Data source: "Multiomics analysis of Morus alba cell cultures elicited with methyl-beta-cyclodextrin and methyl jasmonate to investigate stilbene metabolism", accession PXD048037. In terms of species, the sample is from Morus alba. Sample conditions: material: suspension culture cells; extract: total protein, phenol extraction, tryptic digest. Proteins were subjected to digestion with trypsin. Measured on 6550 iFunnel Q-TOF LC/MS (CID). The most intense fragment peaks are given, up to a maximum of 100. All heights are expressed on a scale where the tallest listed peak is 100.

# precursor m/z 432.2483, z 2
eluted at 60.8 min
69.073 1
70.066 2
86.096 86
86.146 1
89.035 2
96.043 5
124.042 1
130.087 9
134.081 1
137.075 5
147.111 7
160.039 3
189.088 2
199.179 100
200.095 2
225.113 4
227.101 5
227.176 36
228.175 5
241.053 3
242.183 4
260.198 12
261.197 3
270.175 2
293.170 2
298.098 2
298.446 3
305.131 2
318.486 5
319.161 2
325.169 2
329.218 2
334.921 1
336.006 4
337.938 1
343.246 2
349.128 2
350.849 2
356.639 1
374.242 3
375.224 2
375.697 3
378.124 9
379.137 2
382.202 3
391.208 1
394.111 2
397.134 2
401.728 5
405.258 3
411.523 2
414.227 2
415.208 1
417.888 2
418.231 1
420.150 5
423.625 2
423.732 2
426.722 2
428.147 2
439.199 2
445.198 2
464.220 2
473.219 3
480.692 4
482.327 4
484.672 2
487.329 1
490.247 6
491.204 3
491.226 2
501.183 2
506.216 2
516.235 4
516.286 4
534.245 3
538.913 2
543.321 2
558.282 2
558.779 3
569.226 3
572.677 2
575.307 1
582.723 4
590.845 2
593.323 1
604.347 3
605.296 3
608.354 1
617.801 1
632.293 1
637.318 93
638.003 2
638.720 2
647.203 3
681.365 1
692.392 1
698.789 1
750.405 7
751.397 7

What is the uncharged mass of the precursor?
862.482 Da, found by subtracting 1.00728 from the m/z and multiplying the difference by 2.

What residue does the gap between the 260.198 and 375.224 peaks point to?
Delta = 115.026; match: aspartate (D) (residue mass 115.027).

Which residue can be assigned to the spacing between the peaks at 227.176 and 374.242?
With a residue mass of 147.068, phenylalanine (F) matches the gap of 147.066.

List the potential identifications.
LIFDDIK (99%)

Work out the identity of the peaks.
86.096: imm L/I; 130.087: y1-NH3; 147.111: y1; 199.179: a2; 227.176: b2; 260.198: y2; 319.161: y5^2; 374.242: b3; 375.224: y3; 423.732: prec-NH3^2; 473.219: y4-NH3; 490.247: y4; 637.318: y5; 750.405: y6